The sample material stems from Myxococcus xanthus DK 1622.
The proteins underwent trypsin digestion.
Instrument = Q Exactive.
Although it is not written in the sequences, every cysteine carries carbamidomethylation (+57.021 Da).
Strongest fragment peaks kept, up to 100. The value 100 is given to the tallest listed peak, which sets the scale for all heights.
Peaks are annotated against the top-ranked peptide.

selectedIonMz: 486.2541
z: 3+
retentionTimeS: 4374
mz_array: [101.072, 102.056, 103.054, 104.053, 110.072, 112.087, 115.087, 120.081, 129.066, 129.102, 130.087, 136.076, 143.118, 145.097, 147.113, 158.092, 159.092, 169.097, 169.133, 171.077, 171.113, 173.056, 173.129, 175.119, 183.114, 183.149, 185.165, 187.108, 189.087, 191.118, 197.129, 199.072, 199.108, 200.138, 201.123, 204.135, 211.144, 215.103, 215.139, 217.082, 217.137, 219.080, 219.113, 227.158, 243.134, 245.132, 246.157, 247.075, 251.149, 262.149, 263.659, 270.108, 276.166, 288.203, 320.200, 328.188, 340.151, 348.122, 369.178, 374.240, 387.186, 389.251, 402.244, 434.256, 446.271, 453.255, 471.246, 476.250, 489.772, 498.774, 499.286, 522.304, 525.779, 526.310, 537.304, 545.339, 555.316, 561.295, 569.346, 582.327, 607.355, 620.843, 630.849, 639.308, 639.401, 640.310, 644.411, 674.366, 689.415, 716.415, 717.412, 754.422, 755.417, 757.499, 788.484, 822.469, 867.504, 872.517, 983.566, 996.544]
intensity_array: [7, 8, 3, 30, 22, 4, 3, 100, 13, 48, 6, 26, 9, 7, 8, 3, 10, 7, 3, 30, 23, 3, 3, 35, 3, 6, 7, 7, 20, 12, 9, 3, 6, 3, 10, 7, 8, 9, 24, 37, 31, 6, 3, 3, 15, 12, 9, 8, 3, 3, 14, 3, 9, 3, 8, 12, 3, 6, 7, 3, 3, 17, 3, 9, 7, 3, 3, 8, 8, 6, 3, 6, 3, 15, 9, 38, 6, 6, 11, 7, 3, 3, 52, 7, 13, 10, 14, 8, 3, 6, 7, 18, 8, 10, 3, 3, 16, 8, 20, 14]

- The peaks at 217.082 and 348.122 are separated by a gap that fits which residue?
  Gap of 131.040 observed, consistent with residue mass 131.040 for methionine (M).

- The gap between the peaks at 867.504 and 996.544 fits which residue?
  The gap equals 129.040 and corresponds to glutamate (E), which has a residue mass of 129.043.

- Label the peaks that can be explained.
  217.082 (b2); 175.119 (y1); 104.053 (M immonium); 110.072 (H immonium); 189.087 (a2); 754.422 (y6); 389.251 (y3); 867.504 (y7); 526.310 (y4); 996.544 (y8); 263.659 (y4++); 276.166 (y2); 434.256 (y7++); 320.200 (y5++); 102.056 (E immonium); 489.772 (y8-H2O++); 498.774 (y8++); 555.316 (y9++); 348.122 (b3); 112.087 (R-NH3 immonium); 471.246 (int(LELD)); 158.092 (y1-NH3); 620.843 (y10++); 199.072 (b2-H2O)

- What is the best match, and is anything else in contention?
  TDMLELDLHLTR (secure)

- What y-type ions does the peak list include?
  y1, y2, y3, y4, y5, y6, y7, y8, y9 and y10.

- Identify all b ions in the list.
  b2 and b3.

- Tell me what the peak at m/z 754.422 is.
  Assignment for m/z 754.422: y6, i.e. the last 6 residues (DLHLTR), charge 1+.